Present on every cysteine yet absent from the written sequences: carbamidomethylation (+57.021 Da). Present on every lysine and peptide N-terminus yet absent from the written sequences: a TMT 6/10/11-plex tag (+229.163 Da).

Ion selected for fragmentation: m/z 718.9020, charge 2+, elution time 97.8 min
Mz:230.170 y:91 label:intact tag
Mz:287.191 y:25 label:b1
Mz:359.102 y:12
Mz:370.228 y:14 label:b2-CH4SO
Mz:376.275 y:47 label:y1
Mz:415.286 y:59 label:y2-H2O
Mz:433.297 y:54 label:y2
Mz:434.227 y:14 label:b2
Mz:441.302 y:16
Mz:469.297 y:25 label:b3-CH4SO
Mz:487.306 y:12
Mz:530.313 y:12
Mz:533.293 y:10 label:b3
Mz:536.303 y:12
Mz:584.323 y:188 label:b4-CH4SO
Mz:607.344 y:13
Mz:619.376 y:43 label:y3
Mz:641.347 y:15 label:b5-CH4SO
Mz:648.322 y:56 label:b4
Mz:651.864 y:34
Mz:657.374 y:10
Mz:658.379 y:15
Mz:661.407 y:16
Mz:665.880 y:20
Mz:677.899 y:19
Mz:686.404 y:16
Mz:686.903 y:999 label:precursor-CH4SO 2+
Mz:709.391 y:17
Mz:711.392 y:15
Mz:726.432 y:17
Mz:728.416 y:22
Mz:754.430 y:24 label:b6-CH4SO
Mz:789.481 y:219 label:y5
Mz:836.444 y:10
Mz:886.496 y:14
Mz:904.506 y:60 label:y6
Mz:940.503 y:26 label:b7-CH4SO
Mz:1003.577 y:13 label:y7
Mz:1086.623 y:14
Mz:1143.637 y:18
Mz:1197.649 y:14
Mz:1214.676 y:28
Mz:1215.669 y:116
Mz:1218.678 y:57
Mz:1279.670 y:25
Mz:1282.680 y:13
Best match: GM[+15.9949]VN[+0.9840]GLWGK
Match confidence: 99%
Mods: oxidation on M2 and deamidation on N4
Monoisotopic mass: 1435.7899 Da
Share of listed intensity explained: 77%
Backbone bonds with an ion: 7 of 8
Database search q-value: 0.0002
Protein: Globin A1 (GLNA1, M3WVZ4)
Residues: 10-18
Taxon: Felis catus
Measured neutral mass: 1435.789 Da
Order not shown by the fragments: G5-L6

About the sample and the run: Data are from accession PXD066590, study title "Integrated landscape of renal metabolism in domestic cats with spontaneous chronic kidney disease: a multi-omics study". The sample was sourced from Felis catus. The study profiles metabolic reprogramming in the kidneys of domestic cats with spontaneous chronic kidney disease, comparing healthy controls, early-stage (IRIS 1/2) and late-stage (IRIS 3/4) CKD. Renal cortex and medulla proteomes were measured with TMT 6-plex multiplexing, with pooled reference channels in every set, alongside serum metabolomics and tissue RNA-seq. Sample conditions: material: kidney medulla. The digestion used trypsin. The instrument was Orbitrap Fusion Lumos.